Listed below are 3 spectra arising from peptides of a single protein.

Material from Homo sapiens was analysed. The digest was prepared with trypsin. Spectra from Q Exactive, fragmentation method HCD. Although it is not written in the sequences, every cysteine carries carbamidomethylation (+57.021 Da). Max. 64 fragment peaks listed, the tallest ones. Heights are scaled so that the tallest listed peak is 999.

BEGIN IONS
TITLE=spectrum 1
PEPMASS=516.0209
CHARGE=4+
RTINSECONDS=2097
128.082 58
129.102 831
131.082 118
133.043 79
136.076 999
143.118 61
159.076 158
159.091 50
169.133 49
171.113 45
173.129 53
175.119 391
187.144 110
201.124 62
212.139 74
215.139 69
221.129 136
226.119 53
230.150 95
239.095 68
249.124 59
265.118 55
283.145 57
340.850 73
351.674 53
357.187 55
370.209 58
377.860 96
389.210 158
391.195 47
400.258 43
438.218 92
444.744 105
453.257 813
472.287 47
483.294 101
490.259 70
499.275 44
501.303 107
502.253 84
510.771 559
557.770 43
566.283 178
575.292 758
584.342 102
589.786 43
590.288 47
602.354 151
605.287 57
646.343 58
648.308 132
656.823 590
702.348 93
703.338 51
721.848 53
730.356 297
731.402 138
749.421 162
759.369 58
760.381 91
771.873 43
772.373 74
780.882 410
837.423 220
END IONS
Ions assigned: a2 = 131.082, imm(Y) = 136.076, b2 = 159.076, y1 = 175.119, internal IT-CO = 187.144, internal TK-H2O = 212.139, internal IT = 215.139, internal TF-CO = 221.129, internal TK = 230.150, internal TF = 249.124, y8+++ = 340.850, b4-H2O = 370.209, y6++ = 389.210, internal GTKI = 400.258, y10+++ = 438.218, y7-NH3++ = 444.744, y7++ = 453.257, b5-H2O = 483.294, y4-NH3 = 499.275, b5 = 501.303, y8-NH3++ = 502.253, y8++ = 510.771, y9-H2O++ = 566.283, y9++ = 575.292, b6-H2O = 584.342, b6 = 602.354, y5-NH3 = 646.343, y10-NH3++ = 648.308, y10++ = 656.823, y11-NH3++ = 721.848, y11++ = 730.356, b7-H2O = 731.402, b7 = 749.421, y6-NH3 = 760.381, y12-H2O++ = 771.873, y12-NH3++ = 772.373, y12++ = 780.882
Ranking:
1. TGTKITFYEDKNFQGRR	secure, 99%

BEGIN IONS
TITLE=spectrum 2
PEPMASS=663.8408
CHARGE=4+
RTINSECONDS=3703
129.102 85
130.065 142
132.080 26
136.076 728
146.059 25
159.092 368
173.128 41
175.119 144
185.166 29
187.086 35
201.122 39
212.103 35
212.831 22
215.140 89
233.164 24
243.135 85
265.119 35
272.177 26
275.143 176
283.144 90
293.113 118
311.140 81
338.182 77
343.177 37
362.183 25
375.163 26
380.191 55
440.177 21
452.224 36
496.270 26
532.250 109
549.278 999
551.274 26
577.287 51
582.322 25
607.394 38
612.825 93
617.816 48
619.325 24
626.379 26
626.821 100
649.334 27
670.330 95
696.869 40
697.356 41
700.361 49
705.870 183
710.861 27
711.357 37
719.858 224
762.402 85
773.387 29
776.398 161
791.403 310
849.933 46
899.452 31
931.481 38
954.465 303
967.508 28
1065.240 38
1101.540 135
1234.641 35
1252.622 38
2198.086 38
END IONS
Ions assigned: imm(Y) = 136.076, imm(W) = 159.092, y1 = 175.119, internal PN = 212.103, a2 = 215.140, b2 = 243.135, internal YE-CO = 265.119, y4++ = 275.143, internal FY-CO = 283.144, internal YE = 293.113, internal FY = 311.140, y2 = 338.182, internal GVW = 343.177, b3-H2O = 362.183, internal PNY = 375.163, b3 = 380.191, y3 = 452.224, y4-NH3 = 532.250, y4 = 549.278, y8++ = 551.274, b10++ = 577.287, b11-H2O++ = 617.816, b11++ = 626.821, b12-H2O++ = 710.861, b12-NH3++ = 711.357, b12++ = 719.858, y6-H2O = 773.387, b13++ = 776.398, y6 = 791.403, b14++ = 849.933, b15++ = 931.481, y7 = 954.465, b8 = 967.508, y8 = 1101.540, b11-H2O = 1234.641, b11 = 1252.622
Ranking:
1. EIHSCKVLEGVWIFYELPNYR	secure, 99%

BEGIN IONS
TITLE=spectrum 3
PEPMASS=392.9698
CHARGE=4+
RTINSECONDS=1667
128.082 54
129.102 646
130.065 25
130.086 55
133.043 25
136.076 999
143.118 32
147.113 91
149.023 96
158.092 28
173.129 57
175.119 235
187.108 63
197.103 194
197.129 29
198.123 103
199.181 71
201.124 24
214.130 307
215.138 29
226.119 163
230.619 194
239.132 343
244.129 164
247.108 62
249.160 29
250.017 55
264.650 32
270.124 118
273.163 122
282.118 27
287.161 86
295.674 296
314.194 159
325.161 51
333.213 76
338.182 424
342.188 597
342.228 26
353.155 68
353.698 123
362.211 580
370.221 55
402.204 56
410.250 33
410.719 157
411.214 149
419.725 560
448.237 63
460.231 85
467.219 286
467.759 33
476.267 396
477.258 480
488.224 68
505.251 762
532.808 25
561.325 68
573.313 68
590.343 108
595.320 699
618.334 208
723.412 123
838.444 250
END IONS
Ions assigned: imm(Y) = 136.076, y1-NH3 = 158.092, y1 = 175.119, b2-NH3 = 197.103, b2 = 214.130, internal DK = 244.129, a3 = 314.194, b3-NH3 = 325.161, y2 = 338.182, b3 = 342.188, y5-NH3++ = 353.698, y5++ = 362.211, y6-H2O++ = 410.719, y6-NH3++ = 411.214, y6++ = 419.725, y7++ = 476.267, a4 = 477.258, b4-NH3 = 488.224, b4 = 505.251, y8++ = 532.808, a5 = 590.343, y4 = 595.320, b5 = 618.334, y5 = 723.412, y6 = 838.444
Ranking:
1. GRQYLLDKKEYR	secure, 99%

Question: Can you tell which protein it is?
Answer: Gamma-crystallin S (CRYGS, P22914).

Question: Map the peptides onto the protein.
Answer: TGTKITFYEDKNFQGRR (4-20), EIHSCKVLEGVWIFYELPNYR (126-146), GRQYLLDKKEYR (147-158).

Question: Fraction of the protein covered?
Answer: That is 50 of 178 residues, so 28%.